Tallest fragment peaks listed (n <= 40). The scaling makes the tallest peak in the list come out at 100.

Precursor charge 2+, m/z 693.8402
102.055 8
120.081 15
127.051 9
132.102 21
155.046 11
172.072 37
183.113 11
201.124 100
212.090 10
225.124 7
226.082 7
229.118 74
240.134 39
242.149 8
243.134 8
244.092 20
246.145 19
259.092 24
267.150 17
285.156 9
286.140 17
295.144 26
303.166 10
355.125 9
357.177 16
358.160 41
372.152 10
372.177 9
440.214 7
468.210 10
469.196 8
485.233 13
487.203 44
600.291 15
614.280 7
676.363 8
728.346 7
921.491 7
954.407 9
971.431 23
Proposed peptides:
- DLEELQNEIGNI | confident, 99%
Calculated monoisotopic mass: 1385.6674 Da; Explained intensity: 75%; Protein match: Tropomyosin (BJF96_g1428, A0A2J8D5W4)
Peak labels:
ion	m/z
y1 +I	132.102
y2 +N	246.145
y3 +G	303.166
b2 +DL	229.118
b3 +E	358.160
b4 +E	487.203
b5 +L	600.291
b6 +Q	728.346
b8 +NE	971.431
y3-H2O	285.156
y3-NH3	286.140
b4-H2O	469.196
b8-NH3	954.407
a2	201.124
internal GN	172.072
internal LE-H2O	225.124
internal NE-H2O	226.082
internal LQ	242.149
internal LE	243.134
internal NE	244.092
internal EE	259.092
internal NEI	357.177
internal QNE	372.152
internal LEE	372.177
internal ELQN	485.233
immonium E	102.055

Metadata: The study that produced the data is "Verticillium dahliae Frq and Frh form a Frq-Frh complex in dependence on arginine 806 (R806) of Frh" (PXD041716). Sample from Verticillium dahliae JR2. Conditions of this sample: strain: JR2; material: mycelium; medium: simulated xylem medium; time: 2 days; extract: GFP pull-down eluate. Protease for the digest: trypsin. For these measurements the instrument was Q Exactive HF. Charge deconvolution was applied to those fragments whose charge was readable.